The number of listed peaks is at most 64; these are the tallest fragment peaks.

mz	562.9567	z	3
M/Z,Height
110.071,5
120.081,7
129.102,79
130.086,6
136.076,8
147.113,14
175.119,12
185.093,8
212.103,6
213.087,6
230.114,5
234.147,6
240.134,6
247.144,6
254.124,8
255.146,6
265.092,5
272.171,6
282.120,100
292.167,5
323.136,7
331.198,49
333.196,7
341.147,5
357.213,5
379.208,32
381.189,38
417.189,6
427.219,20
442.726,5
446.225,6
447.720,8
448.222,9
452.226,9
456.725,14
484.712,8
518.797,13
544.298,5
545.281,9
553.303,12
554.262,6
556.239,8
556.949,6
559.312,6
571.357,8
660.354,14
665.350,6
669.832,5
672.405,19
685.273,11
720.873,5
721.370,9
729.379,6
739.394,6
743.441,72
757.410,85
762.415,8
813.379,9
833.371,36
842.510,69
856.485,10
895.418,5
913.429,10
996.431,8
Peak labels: 129.102 y1-H2O, 130.086 y1-NH3, 147.113 y1, 212.103 b2-H2O, 213.087 b2-NH3, 230.114 b2, 234.147 y2, 331.198 y3, 341.147 b3-NH3, 357.213 internal EKV, 379.208 y7++, 427.219 internal PTID, 446.225 y4, 456.725 b8-H2O++, 556.239 b5-H2O, 556.949 prec-H2O+++, 559.312 y5, 660.354 y6, 665.350 y12++, 669.832 b12-H2O++, 685.273 b6-H2O, 729.379 y13++, 739.394 y7-H2O, 757.410 y7, 813.379 b7-H2O, 856.485 y8, 913.429 b8-NH3
Sequences that fit:
1. QTQTDEKVPTIDPSK, 0.99
Elemental formula: C71H119N19O28
Theoretical neutral mass: 1685.8472 Da
Error: +0.6 ppm
Matched intensity: 44%
Bond coverage: 10 of 14
Stretches of unproven order: Q1-T2, T4-K7

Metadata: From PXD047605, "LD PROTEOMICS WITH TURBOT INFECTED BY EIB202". In terms of species, the sample is from Scophthalmus maximus. The sample: material: liver lipid droplets; time: 48 hours post-injection; treatment: PBS injection (control). Digestion enzyme: trypsin. Measured on Q Exactive HF (HCD).